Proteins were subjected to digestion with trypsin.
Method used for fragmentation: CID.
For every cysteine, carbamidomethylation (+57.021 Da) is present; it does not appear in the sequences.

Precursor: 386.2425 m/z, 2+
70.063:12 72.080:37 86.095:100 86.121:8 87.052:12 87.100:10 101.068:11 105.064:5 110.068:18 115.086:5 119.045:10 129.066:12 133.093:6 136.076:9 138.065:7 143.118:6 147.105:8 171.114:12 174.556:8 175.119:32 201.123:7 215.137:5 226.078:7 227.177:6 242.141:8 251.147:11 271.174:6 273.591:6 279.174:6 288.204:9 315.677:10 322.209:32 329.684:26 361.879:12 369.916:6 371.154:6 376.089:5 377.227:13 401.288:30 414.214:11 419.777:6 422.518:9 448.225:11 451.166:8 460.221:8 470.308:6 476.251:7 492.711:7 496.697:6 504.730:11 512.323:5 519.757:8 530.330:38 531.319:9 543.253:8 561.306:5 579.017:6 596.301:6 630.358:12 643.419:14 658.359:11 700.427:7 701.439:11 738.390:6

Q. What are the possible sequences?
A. AGLELIR
ID confidence: 99%

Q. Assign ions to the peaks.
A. 86.095 L/I immonium, 129.066 b2, 175.119 y1, 271.174 y2-NH3, 288.204 y2, 322.209 y5++, 401.288 y3, 512.323 y4-H2O, 530.330 y4, 643.419 y5, 700.427 y6

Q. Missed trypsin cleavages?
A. Zero.

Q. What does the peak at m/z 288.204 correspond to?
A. You are looking at y2 at m/z 288.204, which corresponds to the last 2 residues (IR), charge 1+.